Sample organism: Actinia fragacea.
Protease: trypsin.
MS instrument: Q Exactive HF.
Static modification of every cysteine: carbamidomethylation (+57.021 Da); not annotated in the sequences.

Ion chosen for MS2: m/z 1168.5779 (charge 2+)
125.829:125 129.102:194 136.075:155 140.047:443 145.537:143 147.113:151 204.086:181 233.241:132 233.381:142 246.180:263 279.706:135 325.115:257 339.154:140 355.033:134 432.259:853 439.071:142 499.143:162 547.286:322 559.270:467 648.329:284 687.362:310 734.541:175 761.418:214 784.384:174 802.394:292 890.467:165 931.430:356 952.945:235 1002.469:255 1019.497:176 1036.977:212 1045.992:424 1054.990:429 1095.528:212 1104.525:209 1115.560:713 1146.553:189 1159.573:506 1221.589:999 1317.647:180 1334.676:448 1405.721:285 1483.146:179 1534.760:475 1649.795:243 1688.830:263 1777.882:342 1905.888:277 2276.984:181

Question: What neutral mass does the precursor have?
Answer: 2335.141 Da, where the mass equals 2 times (m/z − 1.00728).

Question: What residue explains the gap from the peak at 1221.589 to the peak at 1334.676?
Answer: A residue mass of 113.084, that of leucine or isoleucine (L/I), matches the observed gap of 113.087.

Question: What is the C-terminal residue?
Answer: Lysine [K].

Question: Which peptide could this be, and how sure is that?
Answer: KVDTDKDEAITTEELTDWVK (almost certain)

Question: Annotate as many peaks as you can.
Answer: 147.11 [y1] | 246.18 [y2] | 432.26 [y3] | 547.29 [y4] | 648.33 [y5] | 761.42 [y6] | 890.47 [y7] | 1019.50 [y8] | 1221.59 [y10] | 1334.68 [y11] | 1405.72 [y12] | 1534.76 [y13] | 1649.80 [y14] | 1777.88 [y15] | 1054.99 [y18 2+] | 1104.53 [y19 2+] | 559.27 [b5] | 687.36 [b6] | 802.39 [b7] | 931.43 [b8] | 1002.47 [b9] | 1115.56 [b10] | 1317.65 [b12] | 1688.83 [b15] | 952.95 [b17 2+] | 1045.99 [b18 2+] | 1095.53 [b19 2+] | 129.10 [y1-H2O] | 784.38 [b7-H2O] | 1036.98 [b18-H2O 2+] | 1159.57 [prec-H2O 2+]

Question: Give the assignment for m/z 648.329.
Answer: Ion: y5. m/z: 648.329. Corresponds to the last 5 residues (TDWVK), charge 1+.

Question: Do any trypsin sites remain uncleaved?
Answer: Missed cleavage count: 2; located after K1 and K6.

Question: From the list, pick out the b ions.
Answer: b5, b6, b7, b8, b9, b10, b12, b15, b17, b18 and b19.